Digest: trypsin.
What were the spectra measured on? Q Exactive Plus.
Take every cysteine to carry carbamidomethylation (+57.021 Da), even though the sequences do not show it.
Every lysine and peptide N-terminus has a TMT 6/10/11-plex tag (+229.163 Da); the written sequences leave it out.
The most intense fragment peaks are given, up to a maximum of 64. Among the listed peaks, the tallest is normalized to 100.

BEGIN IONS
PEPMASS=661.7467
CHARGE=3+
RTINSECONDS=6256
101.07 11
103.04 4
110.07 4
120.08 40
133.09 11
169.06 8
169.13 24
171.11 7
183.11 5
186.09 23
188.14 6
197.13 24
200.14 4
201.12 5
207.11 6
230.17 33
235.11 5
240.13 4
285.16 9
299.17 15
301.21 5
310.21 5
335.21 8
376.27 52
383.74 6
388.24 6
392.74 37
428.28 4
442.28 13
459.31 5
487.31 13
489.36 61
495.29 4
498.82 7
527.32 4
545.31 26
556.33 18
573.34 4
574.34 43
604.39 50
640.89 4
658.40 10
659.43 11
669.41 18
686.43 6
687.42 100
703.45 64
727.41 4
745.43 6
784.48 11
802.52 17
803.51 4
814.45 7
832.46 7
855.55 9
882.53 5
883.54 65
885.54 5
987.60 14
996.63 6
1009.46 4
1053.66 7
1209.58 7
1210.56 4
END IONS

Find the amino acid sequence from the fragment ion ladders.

The precursor sits at m/z 661.7467 with charge 3+, so the neutral mass is 1982.218 Da.

Series: y; read from: C-terminus; start: water plus a proton (19.018):
y1 376.27: +357.25 = K(+229.16)
y2 489.36: +113.09 = L/I
y3 604.39: +115.03 = D
y4 703.45: +99.06 = V
y5 802.52: +99.07 = V
y7 987.60: +185.08 = a gap consistent with A + N, or G + Q
From the final y ion to the whole peptide (MH+): 995.63 = residues not identified by this step

The b-ion series, read from the N-terminus, with a start of 1.007 (one proton):
b1 301.21: +300.20 = A with the terminal +229.16
b2 388.24: +87.03 = S
b3 487.31: +99.07 = V
b4 574.34: +87.03 = S
b5 687.42: +113.08 = L/I
b6 784.48: +97.06 = P
b7 883.54: +99.06 = V
b8 996.63: +113.09 = L/I
b9 1053.66: +57.03 = G

Across the two ladders, b 1053.66 to the complement of y 802.52: 128.05 = Q

For the matched peptide, ASVSLPVIGQVVDLK, the calculated mass is 1982.218 Da. The masses do not tell L from I, so that choice is not read from the ladders.

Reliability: 0.99
Fragment assignments:
687.42 b5+
883.54 b7+
703.45 y4+
489.36 y2+
376.27 y1+
604.39 y3+
574.34 b4+
230.17 cleaved tag
197.13 int. PV
169.13 int. PV-CO
186.09 int. GQ
669.41 b5-H2O+
556.33 b4-H2O+
802.52 y5+
299.17 int. IGQ
987.60 y7+
487.31 b3+
659.43 a5+
101.07 imm Q
784.48 b6+
855.55 a7+
285.16 int. GQV
171.11 int. IG
1053.66 b9+
996.63 b8+
388.24 b2+
686.43 y4-NH3+
310.21 int. LPV
183.11 int. SL-H2O
301.21 b1+
201.12 int. SL
459.31 a3+
495.29 int. PVIGQ